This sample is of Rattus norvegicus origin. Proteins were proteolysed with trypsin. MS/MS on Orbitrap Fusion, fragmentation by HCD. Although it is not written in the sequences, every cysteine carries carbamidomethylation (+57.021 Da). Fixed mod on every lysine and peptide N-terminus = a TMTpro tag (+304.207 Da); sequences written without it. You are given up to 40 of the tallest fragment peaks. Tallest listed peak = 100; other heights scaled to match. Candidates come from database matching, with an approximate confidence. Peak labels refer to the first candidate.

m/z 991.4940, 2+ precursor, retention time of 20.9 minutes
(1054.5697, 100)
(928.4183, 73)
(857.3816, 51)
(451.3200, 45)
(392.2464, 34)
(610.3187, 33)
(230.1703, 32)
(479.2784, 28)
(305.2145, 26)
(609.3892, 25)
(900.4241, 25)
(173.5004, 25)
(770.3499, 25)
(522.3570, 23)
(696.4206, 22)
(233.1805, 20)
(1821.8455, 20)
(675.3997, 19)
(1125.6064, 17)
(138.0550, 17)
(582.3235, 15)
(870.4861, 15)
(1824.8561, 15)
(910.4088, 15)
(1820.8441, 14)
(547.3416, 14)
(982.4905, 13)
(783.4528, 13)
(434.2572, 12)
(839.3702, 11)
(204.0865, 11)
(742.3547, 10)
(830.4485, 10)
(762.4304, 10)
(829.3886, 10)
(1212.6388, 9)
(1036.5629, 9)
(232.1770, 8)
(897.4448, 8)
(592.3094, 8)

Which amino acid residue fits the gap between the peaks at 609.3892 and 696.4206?
Gap of 87.0314 observed, consistent with residue mass 87.0320 for serine (S).

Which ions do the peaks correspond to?
y1: 451.3200
y2: 522.3570
y3: 609.3892
y4: 696.4206
y5: 783.4528
y6: 870.4861
y8: 1054.5697
y9: 1125.6064
y10: 1212.6388
b1: 392.2464
b2: 479.2784
b3: 610.3187
b4: 770.3499
b5: 857.3816
b6: 928.4183
y8-H2O: 1036.5629
b3-H2O: 592.3094
b5-H2O: 839.3702
b6-H2O: 910.4088
a3: 582.3235
a4: 742.3547
a5: 829.3886
a6: 900.4241
parent-H2O++: 982.4905
intact tag: 305.2145

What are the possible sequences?
SSMCSAPSSSSSAK (confident)

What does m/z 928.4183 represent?
mz=928.4183; ion=b6; description=the first 6 residues (SSMCSA), charge 1+